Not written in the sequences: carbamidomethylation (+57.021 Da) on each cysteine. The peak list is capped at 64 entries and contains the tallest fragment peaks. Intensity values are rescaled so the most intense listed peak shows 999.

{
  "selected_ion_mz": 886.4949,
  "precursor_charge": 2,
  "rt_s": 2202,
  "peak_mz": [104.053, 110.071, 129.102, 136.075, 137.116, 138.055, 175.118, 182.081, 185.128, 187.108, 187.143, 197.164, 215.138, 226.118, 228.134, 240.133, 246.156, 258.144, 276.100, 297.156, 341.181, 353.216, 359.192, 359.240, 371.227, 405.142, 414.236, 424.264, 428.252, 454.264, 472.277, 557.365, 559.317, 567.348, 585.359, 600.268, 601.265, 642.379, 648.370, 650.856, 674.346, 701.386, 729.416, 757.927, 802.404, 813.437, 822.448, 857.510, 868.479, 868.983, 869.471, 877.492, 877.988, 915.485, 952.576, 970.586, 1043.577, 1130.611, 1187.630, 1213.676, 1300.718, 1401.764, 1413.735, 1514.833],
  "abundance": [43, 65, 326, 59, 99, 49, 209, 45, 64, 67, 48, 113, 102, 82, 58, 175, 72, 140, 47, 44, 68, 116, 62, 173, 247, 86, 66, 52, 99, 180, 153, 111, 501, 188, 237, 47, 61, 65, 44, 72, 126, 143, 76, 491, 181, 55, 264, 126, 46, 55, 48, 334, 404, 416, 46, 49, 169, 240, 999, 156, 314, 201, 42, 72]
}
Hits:
1. KELTIGSKLQDAEIAR - almost certain
Mods: none | Calculated mass: 1770.9840 Da | Precursor error: -4.9 ppm | Bond coverage: 14 of 15 | From protein: Protein S100-A6 (S100A6, P06703) | Position in protein: 40-55 | Species: Homo sapiens | Residues whose order the peaks leave open: A12-E13
Assignments: 175.118: y1 | 185.128: internal IA | 187.143: internal LT-CO | 215.138: internal LT | 240.133: b2-H2O | 246.156: y2 | 258.144: b2 | 353.216: b3-H2O | 359.192: internal TIGS | 359.240: y3 | 371.227: b3 | 454.264: b4-H2O | 472.277: b4 | 557.365: a5 | 559.317: y5 | 567.348: b5-H2O | 585.359: b5 | 642.379: b6 | 650.856: y12²⁺ | 674.346: y6 | 701.386: y13²⁺ | 729.416: b7 | 757.927: y14²⁺ | 802.404: y7 | 813.437: y15-H2O²⁺ | 822.448: y15²⁺ | 857.510: b8 | 877.492: p-H2O²⁺ | 877.988: p-NH3²⁺ | 915.485: y8 | 952.576: b9-H2O | 970.586: b9 | 1043.577: y9 | 1130.611: y10 | 1187.630: y11 | 1213.676: b11 | 1300.718: y12 | 1401.764: y13 | 1413.735: b13 | 1514.833: y14

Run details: The sample comes from Homo sapiens. The sample: material: cell lysate; method: SILAC, Q Exactive; silac pair: MCF-10A vs MCF-7. For these spectra the fragmentation method was HCD.